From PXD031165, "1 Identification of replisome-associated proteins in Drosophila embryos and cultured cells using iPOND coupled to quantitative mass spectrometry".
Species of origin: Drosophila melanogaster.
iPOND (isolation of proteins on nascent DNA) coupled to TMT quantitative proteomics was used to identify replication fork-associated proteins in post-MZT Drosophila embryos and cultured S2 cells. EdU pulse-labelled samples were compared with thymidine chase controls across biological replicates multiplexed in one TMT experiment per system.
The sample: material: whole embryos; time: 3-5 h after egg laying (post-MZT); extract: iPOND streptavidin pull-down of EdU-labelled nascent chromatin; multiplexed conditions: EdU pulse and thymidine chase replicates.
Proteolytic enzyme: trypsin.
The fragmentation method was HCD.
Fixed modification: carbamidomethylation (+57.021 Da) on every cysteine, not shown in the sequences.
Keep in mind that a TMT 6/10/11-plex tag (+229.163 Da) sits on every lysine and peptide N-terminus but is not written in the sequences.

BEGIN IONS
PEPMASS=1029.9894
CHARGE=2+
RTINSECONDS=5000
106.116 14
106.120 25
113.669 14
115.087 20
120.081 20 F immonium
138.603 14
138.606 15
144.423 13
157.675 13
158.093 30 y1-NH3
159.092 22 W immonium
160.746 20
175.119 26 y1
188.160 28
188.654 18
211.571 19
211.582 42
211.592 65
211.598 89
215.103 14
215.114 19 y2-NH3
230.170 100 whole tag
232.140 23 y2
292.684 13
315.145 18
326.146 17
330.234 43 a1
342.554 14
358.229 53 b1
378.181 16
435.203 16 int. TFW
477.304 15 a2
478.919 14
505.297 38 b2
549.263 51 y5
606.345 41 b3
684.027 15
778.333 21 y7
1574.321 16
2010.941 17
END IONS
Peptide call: QFTFWQVDNDTSEGR
Certainty: almost certain
Error: -0.2 ppm | Intensity explained: 48%